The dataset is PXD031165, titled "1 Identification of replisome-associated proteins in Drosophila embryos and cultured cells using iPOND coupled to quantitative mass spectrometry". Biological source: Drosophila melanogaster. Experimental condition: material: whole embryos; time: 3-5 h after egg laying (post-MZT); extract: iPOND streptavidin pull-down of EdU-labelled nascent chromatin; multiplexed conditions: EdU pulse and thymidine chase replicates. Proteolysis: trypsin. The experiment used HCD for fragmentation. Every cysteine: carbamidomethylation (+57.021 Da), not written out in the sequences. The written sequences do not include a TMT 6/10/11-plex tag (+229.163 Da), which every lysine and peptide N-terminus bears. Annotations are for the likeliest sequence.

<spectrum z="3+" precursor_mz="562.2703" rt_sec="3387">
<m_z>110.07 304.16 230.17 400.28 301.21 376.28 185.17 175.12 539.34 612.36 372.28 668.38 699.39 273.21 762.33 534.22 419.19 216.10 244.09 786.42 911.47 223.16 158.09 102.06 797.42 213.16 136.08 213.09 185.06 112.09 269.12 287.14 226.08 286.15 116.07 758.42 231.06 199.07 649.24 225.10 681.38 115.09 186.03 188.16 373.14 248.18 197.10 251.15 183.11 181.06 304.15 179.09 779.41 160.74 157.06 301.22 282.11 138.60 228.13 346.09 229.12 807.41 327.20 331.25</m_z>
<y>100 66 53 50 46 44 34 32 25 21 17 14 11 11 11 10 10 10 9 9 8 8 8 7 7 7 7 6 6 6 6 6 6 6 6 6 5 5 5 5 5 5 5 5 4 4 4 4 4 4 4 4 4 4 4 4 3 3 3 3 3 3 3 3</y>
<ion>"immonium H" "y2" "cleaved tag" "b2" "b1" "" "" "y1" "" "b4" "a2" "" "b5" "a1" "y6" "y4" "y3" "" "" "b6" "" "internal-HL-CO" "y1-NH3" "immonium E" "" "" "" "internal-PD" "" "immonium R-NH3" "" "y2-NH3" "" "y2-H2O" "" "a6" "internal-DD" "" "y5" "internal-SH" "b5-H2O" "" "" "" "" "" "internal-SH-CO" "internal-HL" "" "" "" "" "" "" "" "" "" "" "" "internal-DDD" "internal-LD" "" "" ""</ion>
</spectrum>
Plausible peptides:
  AVPDSSHLDDDER 99%
Modified residues: only the fixed ones; Error: -0.7 ppm; Intensity explained: 67%; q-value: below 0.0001; Taxon: Drosophila melanogaster; Precursor neutral mass: 1683.789 Da